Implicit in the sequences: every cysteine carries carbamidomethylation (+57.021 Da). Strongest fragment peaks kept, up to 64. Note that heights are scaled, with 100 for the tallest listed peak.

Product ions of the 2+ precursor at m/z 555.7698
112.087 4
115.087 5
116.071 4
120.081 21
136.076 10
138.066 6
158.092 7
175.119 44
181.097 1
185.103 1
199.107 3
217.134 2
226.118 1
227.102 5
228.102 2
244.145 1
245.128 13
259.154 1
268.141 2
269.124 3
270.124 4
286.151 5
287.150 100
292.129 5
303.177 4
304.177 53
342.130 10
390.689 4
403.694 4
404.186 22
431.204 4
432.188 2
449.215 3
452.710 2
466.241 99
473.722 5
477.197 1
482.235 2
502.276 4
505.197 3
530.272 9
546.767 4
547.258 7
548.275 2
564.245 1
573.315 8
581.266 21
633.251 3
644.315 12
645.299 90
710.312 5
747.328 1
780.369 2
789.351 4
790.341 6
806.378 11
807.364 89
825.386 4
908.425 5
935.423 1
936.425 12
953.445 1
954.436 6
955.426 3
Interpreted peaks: y1 +R = 175.119 | y2 +Q = 303.177 | y3 +Y = 466.241 | y4 +D = 581.266 | y5 +Q[Deamidated] = 710.312 | y6 +P = 807.364 | y6(2+) = 404.186 | y7(2+) +R = 482.235 | b2 +FR = 304.177 | b4 +PQ[Deamidated] = 530.272 | b5 +D = 645.299 | b7 +YQ = 936.425 | y1-NH3 = 158.092 | y2-NH3 = 286.151 | y3-NH3 = 449.215 | y4-NH3 = 564.245 | y6-H2O = 789.351 | y7-NH3(2+) = 473.722 | b2-NH3 = 287.150 | a4 = 502.276 | a7 = 908.425 | prec-H2O(2+) = 546.767 | prec-NH3(2+) = 547.258 | int. PQ[Deamidated]-CO = 199.107 | int. PQ[Deamidated] = 227.102 | int. YQ = 292.129 | int. PQ[Deamidated]D = 342.130 | int. PQ[Deamidated]DYQ = 633.251 | R-NH3 immonium = 112.087 | F immonium = 120.081 | Y immonium = 136.076
Possible peptides: {"FRPQ[Deamidated]DYQR": "high, 99%"}
Modifications: deamidation on Q4 | Mass error: -0.3 ppm | Cleavages seen: 7 of 7 | From protein: Thiamine-triphosphatase (THTPA, Q9BU02) | Organism: Homo sapiens | Residues the ladder does not order: none

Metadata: The origin of the sample is Homo sapiens. Digestion: trypsin. How were the ions fragmented? By HCD.